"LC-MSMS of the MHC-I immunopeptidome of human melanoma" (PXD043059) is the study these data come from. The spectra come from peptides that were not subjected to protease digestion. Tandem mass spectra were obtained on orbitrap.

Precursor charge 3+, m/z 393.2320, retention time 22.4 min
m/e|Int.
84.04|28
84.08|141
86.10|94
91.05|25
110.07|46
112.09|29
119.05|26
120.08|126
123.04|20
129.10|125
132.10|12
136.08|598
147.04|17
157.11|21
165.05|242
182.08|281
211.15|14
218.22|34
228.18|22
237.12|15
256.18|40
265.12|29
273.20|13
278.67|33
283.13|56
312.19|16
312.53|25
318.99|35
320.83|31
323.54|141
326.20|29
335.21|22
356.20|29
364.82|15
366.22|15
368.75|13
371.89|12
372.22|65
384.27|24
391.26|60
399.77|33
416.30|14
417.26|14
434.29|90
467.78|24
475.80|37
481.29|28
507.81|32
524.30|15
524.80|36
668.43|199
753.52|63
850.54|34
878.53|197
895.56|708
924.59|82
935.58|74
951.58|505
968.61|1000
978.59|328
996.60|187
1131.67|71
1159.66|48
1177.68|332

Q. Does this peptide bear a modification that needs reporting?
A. No reportable modification.

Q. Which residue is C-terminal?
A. Residue: tyrosine (Y).

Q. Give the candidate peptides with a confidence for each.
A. RVKQRINTY 99%

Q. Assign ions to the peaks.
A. 968.61 a8, 895.56 b7, 136.08 Y immonium, 1177.68 precursor, 978.59 b8-H2O, 182.08 y1, 668.43 b5, 878.53 b7-NH3, 996.60 b8, 84.08 K-NH3 immonium, 86.10 L/I immonium, 391.26 b6++, 283.13 y2, 256.18 b2, 112.09 R-NH3 immonium, 326.20 b5-NH3++, 265.12 y2-H2O, 84.04 Q-NH3 immonium, 384.27 b3, 228.18 a2

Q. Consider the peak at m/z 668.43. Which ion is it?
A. The ion at m/z 668.43 is b5, corresponding to the first 5 residues (RVKQR), charge 1+.

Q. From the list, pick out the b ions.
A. b2, b3, b5, b6, b7 and b8.